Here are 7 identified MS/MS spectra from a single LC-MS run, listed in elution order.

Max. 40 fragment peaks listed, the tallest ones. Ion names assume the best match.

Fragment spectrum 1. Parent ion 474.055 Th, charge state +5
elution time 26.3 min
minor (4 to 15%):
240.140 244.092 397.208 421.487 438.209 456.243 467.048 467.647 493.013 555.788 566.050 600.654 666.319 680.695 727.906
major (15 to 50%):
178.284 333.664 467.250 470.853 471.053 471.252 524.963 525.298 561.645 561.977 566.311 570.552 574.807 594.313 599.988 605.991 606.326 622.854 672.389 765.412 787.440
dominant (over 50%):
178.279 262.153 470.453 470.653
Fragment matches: 397.208 = y3 +SYK | 765.412 = y7 | 566.311 = y10^2+ +HTK | 622.854 = y11^2+ +I | 672.389 = y12^2+ +V | 524.963 = y14^3+ +TQ | 605.991 = y16^3+ +DQ | 438.209 = b4 | 666.319 = b6 +ID | 333.664 = b6^2+ | 727.906 = y13-NH3^2+ | 470.453 = prec-H2O^5+ | 470.653 = prec-NH3^5+ | 456.243 = int PSALS | 470.853 = prec-NH3^5+ iso1 | 471.053 = prec-NH3^5+ iso2 | 471.252 = prec-NH3^5+ iso3
Possible identities:
1. AQHTIDQTQVIHTKPSALSYK	90%
Molecular formula: C104H168N30O33
Bond coverage: 9 of 20
Protein match: Dihydropteroate synthase (sul, P28822)
Stretches of unproven order: A1-T4, T8-Q9, H12-K14, P15-L18, S19-K21

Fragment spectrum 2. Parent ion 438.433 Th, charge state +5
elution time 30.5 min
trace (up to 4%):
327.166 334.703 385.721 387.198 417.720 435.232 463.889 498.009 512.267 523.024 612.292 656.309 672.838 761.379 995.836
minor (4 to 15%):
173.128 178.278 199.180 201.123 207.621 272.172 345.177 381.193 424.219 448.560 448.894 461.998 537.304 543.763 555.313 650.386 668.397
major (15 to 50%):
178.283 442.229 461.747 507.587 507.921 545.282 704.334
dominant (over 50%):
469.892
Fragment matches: 272.172 = y2 +PR | 417.720 = y6^2+ | 543.763 = y8^2+ +HD | 612.292 = y9^2+ +H | 704.334 = y11^2+ +PS | 469.892 = y11^3+ | 507.587 = y12^3+ +L | 545.282 = y13^3+ +L | 201.123 = b2 +TV | 345.177 = b4 +GS | 442.229 = b5 +P | 555.313 = b6 +L | 668.397 = b7 +L | 385.721 = y6-CH4SO^2+ | 327.166 = b4-H2O | 424.219 = b5-H2O | 537.304 = b6-H2O | 650.386 = b7-H2O | 173.128 = a2 | 435.232 = int LPSH | 507.921 = y12^3+ iso1
Possible identities:
1. TVGSPLLLPSHHDC[+71.0371]M[+15.9949]IKPR	90%
Protein match: NAD kinase 1 (ppnKA, O31612)

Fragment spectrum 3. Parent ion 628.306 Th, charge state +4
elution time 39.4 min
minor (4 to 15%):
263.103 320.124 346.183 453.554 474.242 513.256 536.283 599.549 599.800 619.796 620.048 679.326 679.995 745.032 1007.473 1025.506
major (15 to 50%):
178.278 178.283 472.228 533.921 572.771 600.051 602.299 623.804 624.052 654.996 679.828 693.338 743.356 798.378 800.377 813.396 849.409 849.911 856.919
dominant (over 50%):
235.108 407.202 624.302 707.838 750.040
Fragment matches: 346.183 = y4 | 474.242 = y5 +Q | 602.299 = y7 +GA | 813.396 = y9 +PN | 407.202 = y9^2+ | 1007.473 = y11 +GH | 572.771 = y12^2+ +H | 679.326 = y15^2+ +GGV | 707.838 = y16^2+ +G | 472.228 = y16^3+ | 743.356 = y17^2+ +A | 800.377 = y18^2+ +N | 533.921 = y18^3+ | 856.919 = y19^2+ +I | 654.996 = y21^3+ +HI | 693.338 = y22^3+ +D | 750.040 = y24^3+ +GI | 599.549 = y25^4+ +F | 263.103 = b2 +DF | 320.124 = b3 +G | 798.378 = b7 | 1025.506 = b9 +IN | 513.256 = b9^2+ | 849.409 = b17^2+ | 235.108 = a2 | 623.804 = prec-H2O^4+ | 624.052 = prec-NH3^4+ | 599.800 = y25^4+ iso1 | 600.051 = y25^4+ iso2 | 624.302 = prec-NH3^4+ iso1 | 679.828 = y15^2+ iso1 | 849.911 = b17^2+ iso1
Possible identities:
1. DFGIDHIINAGGGVHGHPNGAQGGGR	99%
Molecular formula: C106H160N38O34
Bond coverage: 16 of 25
Protein match: 2,3-diketo-5-methylthiopentyl-1-phosphate enolase (mtnW, O31666)
Stretches of unproven order: H6-I7, G12-V14, G16-H17, P18-N19, G20-A21, G23-R26

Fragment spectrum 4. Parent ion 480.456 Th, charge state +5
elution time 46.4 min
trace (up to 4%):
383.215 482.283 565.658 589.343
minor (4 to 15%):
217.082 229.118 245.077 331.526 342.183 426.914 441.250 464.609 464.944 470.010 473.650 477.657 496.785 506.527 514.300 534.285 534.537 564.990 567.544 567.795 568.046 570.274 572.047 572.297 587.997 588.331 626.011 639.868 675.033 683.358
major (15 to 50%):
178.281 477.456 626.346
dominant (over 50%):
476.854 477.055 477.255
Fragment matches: 570.274 = y6 | 683.358 = y7 +L | 342.183 = y7^2+ | 496.785 = y10^2+ +PLV | 331.526 = y10^3+ | 589.343 = y12^2+ +GK | 639.868 = y13^2+ +T | 426.914 = y13^3+ | 464.609 = y14^3+ +I | 564.990 = y17^3+ +PGF | 229.118 = b2 +ID | 476.854 = prec-H2O^5+ | 477.055 = prec-NH3^5+ | 217.082 = int DE-CO | 245.077 = int DE | 477.255 = prec-NH3^5+ iso1 | 477.456 = prec-NH3^5+ iso2 | 477.657 = prec-NH3^5+ iso3
Possible identities:
1. IDEFNSPGFITGKPLVLGGSHGR	90%
Molecular formula: C108H168N30O32
Bond coverage: 8 of 22
Protein match: Cryptic catabolic NAD-specific glutamate dehydrogenase GudB (gudB, P50735)
Stretches of unproven order: I1-D2, E3-S6, P7-F9, G12-K13, P14-V16, G18-R23

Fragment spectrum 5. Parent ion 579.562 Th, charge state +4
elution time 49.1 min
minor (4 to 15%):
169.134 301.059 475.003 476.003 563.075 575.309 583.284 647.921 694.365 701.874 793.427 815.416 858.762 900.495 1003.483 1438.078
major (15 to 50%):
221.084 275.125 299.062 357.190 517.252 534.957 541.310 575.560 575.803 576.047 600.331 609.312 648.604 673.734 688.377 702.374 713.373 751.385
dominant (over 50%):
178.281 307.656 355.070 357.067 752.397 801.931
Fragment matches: 701.874 = y12^2+ | 752.397 = y13^2+ +T | 801.931 = y14^2+ +V | 534.957 = y14^3+ | 600.331 = y16^3+ +PV | 275.125 = b2 +HH | 517.252 = b4 +IE | 307.656 = b5^2+ +P | 713.373 = b6 +V | 357.190 = b6^2+ | 575.309 = prec-NH3^4+ | 575.560 = prec-NH3^4+ iso1
Possible identities:
1. HHIEPVVTISHYEM(+15.99)PLGLVK	90%
Molecular formula: C106H167N27O29S
Bond coverage: 6 of 19
Protein match: Aryl-phospho-beta-D-glucosidase BglH (bglH, P40740)
Stretches of unproven order: I3-E4, I9-K20

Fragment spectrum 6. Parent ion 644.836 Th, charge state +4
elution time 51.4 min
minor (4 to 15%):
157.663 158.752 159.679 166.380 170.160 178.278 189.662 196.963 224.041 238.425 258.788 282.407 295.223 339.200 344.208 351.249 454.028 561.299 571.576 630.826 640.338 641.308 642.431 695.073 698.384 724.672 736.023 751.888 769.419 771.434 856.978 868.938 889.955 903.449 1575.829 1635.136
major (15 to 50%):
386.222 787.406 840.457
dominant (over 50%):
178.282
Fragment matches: 561.299 = y5 | 771.434 = y7 +PI | 386.222 = y7^2+ | 630.826 = y11^2+ | 751.888 = y13^2+ +EL | 787.406 = y14^2+ +A | 868.938 = y15^2+ +Y | 698.384 = b6 | 769.419 = b7 +A | 840.457 = b8 +A | 903.449 = b16^2+ | 640.338 = prec-H2O^4+
Possible identities:
1. DRLLEAAAYAELHSQHPIAESVR	90%
Molecular formula: C112H178N34O36
Bond coverage: 8 of 22
Protein match: Cadmium, zinc and cobalt-transporting ATPase (cadA, O32219)
Stretches of unproven order: D1-A6, E11-L12, H13-H16, P17-I18, A19-R23

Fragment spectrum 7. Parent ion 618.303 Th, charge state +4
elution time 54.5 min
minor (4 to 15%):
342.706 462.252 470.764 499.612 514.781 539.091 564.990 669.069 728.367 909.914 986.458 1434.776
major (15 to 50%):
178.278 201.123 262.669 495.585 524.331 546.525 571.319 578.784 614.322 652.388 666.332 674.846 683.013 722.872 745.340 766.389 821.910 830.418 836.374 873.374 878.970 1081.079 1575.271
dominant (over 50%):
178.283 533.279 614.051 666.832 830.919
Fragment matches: 524.331 = y4 | 262.669 = y4^2+ | 652.388 = y5 +Q | 495.585 = y12^3+ | 533.279 = y13^3+ +L | 728.367 = y18^3+ | 546.525 = y18^4+ | 578.784 = y19^4+ +E | 873.374 = b8 | 986.458 = b9 +L | 836.374 = b15^2+ | 909.914 = b16^2+ +F | 614.051 = prec-NH3^4+
Possible identities:
1. GTEHFVSDLHGEYQAFQHVLR	90%
Molecular formula: C111H160N32O33
Bond coverage: 7 of 20
Protein match: Fructose-1,6-bisphosphatase class 3 (fbp, Q45597)
Stretches of unproven order: G1-T2, H4-D8, H10-A15, H18-R21

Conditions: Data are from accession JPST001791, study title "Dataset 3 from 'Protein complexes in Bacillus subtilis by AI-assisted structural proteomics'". Sample: Bacillus subtilis subsp. subtilis str. 168. Cells crosslinked in suspension with DSSO, lysed; soluble proteome fractionated by protein SEC into pools; tryptic digestion; crosslinked peptides enriched by SCX and separated by peptide SEC; Orbitrap Fusion Lumos or Q Exactive HF LC-MS/MS. Recorded for this sample: strain: 168; material: cells, soluble proteome; treatment: in-cell crosslinking with DSSO; extract: crosslinked peptides enriched by cation exchange and size exclusion chromatography. The enzyme used for digestion was trypsin. Source instrument: Orbitrap Fusion Lumos.